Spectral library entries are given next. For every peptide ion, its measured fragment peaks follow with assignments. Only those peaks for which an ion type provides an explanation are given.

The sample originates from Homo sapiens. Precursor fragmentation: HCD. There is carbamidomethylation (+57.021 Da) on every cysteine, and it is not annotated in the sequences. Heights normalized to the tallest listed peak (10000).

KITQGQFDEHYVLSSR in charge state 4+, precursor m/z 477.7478
110.0722,"2954" <imm H>
120.0816,"3750" <imm F>
136.0765,"1276" <imm Y>
158.0933,"720" <y1-NH3>
175.1198,"1785" <y1>
186.0884,"1359" <internal QG>
215.1396,"299" <internal IT>
224.1766,"577" <b2-H2O>
225.1609,"316" <b2-NH3>
227.1452,"309" <b4-H2O(2+)>
230.1142,"1582" <internal TQ>
235.1085,"441" <internal FD-CO>
235.1447,"533" <internal YV-CO>
236.1513,"305" <b4(2+)>
242.1872,"1361" <b2>
245.1254,"576" <y2-NH3>
249.0995,"2491" <internal EH-H2O>
262.1522,"1069" <y2>
263.1043,"598" <internal FD>
263.1411,"318" <internal YV>
264.6623,"348" <b5(2+)>
267.1100,"1783" <internal EH>
273.1360,"677" <internal HY-CO>
287.1363,"934" <internal TQG>
301.1310,"1059" <internal HY>
314.1477,"504" <internal QGQ>
325.2246,"614" <b3-H2O>
331.1738,"365" <y3-H2O>
332.1577,"725" <y3-NH3>
343.2347,"1339" <b3>
349.1848,"5225" <y3>
364.1269,"714" <internal DEH-H2O>
382.1376,"1392" <internal DEH>
412.1636,"940" <internal EHY-H2O>
415.1949,"422" <internal TQGQ>
430.1741,"830" <internal EHY>
431.2345,"2563" <y7(2+)>
444.2579,"537" <y4-H2O>
445.2432,"449" <y4-NH3>
454.2681,"760" <b4-NH3>
462.2692,"6157" <y4>
471.2955,"539" <b4>
486.7513,"1218" <y8-H2O(2+)>
495.7565,"878" <y8(2+)>
510.3064,"390" <b5-H2O>
528.3176,"1256" <b5>
529.2044,"812" <internal FDEH>
543.3276,"354" <y5-H2O>
553.2693,"2024" <y9(2+)>
561.3386,"7290" <y5>
626.8046,"2500" <y10(2+)>
639.3509,"527" <b6-NH3>
656.3722,"547" <b6>
682.3223,"1063" <y11-NH3(2+)>
706.3908,"409" <y6-H2O>
724.4021,"10000" <y6>
861.4620,"1902" <y7>
990.5031,"577" <y8>
1105.5387,"393" <y9>
Certainty: 99%

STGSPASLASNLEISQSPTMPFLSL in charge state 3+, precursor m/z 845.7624
120.0815,"693" <imm F>
132.1025,"2947" <y1>
161.0927,"436" <a2>
181.0979,"1187" <internal PT-H2O>
185.0922,"437" <internal SP>
189.0876,"1471" <b2>
199.1086,"486" <internal PT>
201.1241,"3215" <y2-H2O>
216.0986,"1384" <internal SQ>
217.1344,"4565" <internal PF-CO>
219.1348,"10000" <y2>
228.0989,"660" <b3-H2O>
238.1182,"322" <internal SPA-H2O>
243.1353,"585" <internal LE>
245.1295,"5952" <internal PF>
246.1089,"392" <b3>
256.1298,"620" <internal SPA>
268.1299,"1276" <internal SPT-H2O>
286.1407,"544" <internal SPT>
303.1305,"623" <internal SQS>
305.1458,"472" <a4>
312.1360,"465" <internal PTM-H2O>
315.1309,"458" <b4-H2O>
330.1484,"555" <internal PTM>
332.2194,"1353" <y3>
333.1412,"2896" <b4>
358.2138,"4043" <internal PFL>
417.1836,"567" <internal SPTM>
440.2510,"637" <internal PASLA>
445.2487,"2057" <internal PFLS>
483.2214,"1069" <b6-H2O>
501.2312,"1218" <b6>
558.3359,"403" <y5-H2O>
574.2698,"1144" <internal PTMPF>
576.3438,"6367" <y5>
683.3387,"604" <b8-H2O>
687.3553,"534" <internal PTMPFL>
701.3458,"1769" <b8>
754.3826,"1603" <b9-H2O>
772.3861,"1934" <b9>
841.4146,"527" <b10-H2O>
905.4788,"2069" <y8>
955.4548,"1087" <b11-H2O>
973.4669,"1473" <b11>
992.5154,"490" <y9>
1068.5386,"533" <b12-H2O>
1069.5326,"663" <b12-H2O iso1>
1086.5510,"1593" <b12>
1197.5696,"1118" <b13-H2O>
1198.5790,"1240" <b13-H2O iso1>
1311.6510,"1230" <b14-NH3>
1328.6661,"1019" <b14>
Certainty: 99%

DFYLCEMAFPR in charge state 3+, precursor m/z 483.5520
102.0557,"1635" <imm E>
104.0535,"2839" <imm M>
120.0813,"4861" <imm F>
133.0435,"1647" <imm C(cam)>
136.0761,"6270" <imm Y>
158.0928,"319" <y1-NH3>
175.1194,"1783" <y1>
191.1185,"509" <internal AF-CO>
203.0852,"131" <internal MA>
219.1133,"106" <internal AF>
235.1084,"7134" <a2>
246.1274,"228" <internal LC-CO>
249.1601,"1755" <internal YL-CO>
255.1455,"2622" <y2-NH3>
262.0869,"289" <internal CE-CO>
263.1032,"2590" <b2>
272.1725,"3311" <y2>
274.1236,"545" <internal LC>
277.1555,"479" <internal YL>
283.1465,"105" <internal FY-CO>
290.0810,"1487" <internal CE>
311.1381,"126" <internal FY>
402.2141,"370" <y3-NH3>
403.1665,"462" <internal LCE>
408.1574,"102" <b3-H2O>
419.2409,"4038" <y3>
421.1209,"382" <internal CEM>
426.1671,"3669" <b3>
437.1852,"414" <internal YLC>
446.6951,"108" <y7-H2O(2+)>
447.1912,"117" <y7-NH3(2+)>
455.7006,"141" <y7(2+)>
490.2786,"10000" <y4>
492.1595,"107" <internal CEMA>
511.2538,"103" <a4>
539.2523,"1183" <b4>
566.2305,"133" <internal YLCE>
621.3192,"3530" <y5>
732.3515,"433" <y6-H2O>
750.3621,"1648" <y6>
828.3325,"439" <b6>
910.3909,"1595" <y7>
1005.4747,"290" <y8-H2O>
1023.4735,"235" <y8>
Certainty: 99%

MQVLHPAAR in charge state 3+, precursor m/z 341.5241
110.0718,"4191" <imm H>
175.1192,"687" <y1>
200.1398,"509" <internal QV-CO>
207.6271,"2040" <y4(2+)>
223.1563,"339" <internal LH-CO>
228.1349,"362" <internal QV>
246.1578,"431" <y2>
251.1505,"614" <internal LH>
260.1079,"332" <b2>
276.1573,"2087" <y5(2+)>
317.1945,"836" <y3>
350.2190,"533" <internal VLH>
414.2470,"10000" <y4>
437.7487,"818" <y8-NH3(2+)>
551.3087,"1797" <y5>
664.3854,"1312" <y6>
Certainty: 99%